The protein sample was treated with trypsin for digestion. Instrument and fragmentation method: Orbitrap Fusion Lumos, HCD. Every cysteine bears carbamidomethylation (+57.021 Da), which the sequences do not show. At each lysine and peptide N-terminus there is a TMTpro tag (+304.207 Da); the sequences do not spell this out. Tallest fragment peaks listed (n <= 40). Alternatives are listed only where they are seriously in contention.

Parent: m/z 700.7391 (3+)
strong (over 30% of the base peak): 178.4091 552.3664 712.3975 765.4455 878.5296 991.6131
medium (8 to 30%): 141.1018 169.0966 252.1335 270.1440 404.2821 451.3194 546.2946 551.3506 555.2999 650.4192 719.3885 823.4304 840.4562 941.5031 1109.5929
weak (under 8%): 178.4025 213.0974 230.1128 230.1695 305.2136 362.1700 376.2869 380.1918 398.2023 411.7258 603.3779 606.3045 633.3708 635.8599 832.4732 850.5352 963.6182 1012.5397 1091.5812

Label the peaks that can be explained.
451.3194 y1 +K, 552.3664 y2 +T, 712.3975 y3 +C, 840.4562 y4 +Q, 941.5031 y5 +T, 1012.5397 y6 +A, 1109.5929 y7 +P, 555.2999 y7²⁺, 404.2821 b1 +V, 551.3506 b2 +F, 650.4192 b3 +V, 765.4455 b4 +D, 878.5296 b5 +L, 991.6131 b6 +L, 823.4304 y4-NH3, 411.7258 y4-H2O²⁺, 1091.5812 y7-H2O, 546.2946 y7-H2O²⁺, 376.2869 a1, 850.5352 a5, 963.6182 a6, 141.1018 int. PA-CO, 169.0966 int. PA, 230.1128 int. TQ, 252.1335 int. PAT-H2O, 270.1440 int. PAT, 362.1700 int. FVD, 398.2023 int. PATQ, 305.2136 tag ion

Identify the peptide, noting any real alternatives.
1) VFVDLLPATQCTK (almost certain)

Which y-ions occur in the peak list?
y1, y2, y3, y4, y5, y6 and y7.